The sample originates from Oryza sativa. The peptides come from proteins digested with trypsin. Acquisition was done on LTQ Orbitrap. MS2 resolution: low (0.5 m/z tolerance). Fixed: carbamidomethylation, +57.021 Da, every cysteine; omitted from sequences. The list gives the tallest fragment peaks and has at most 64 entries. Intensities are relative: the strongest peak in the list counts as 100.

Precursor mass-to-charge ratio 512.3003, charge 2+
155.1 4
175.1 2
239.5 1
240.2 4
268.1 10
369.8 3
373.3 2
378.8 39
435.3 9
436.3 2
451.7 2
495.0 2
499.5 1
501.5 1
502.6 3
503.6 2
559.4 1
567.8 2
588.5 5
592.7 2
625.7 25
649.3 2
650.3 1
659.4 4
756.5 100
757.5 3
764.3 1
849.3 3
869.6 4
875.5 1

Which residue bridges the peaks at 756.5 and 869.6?
Here the gap is 113.1, a match for leucine or isoleucine (L/I) with its residue mass of 113.1.

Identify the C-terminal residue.
Arginine, written R.

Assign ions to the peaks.
175.1 [y1 +R] | 373.3 [y3 +VV] | 588.5 [y5 +SQ] | 659.4 [y6 +A] | 756.5 [y7 +P] | 378.8 [y7^2+] | 869.6 [y8 +L] | 435.3 [y8^2+] | 155.1 [b2 +GP] | 268.1 [b3 +L] | 369.8 [y7-H2O^2+] | 240.2 [a3] | 757.5 [y7 M+1]

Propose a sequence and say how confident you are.
GPLPASQVVR
Conf.: 99%

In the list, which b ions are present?
b2 and b3.

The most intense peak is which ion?
The signal at m/z 756.5 is annotated y7: the last 7 residues (PASQVVR), charge 1+.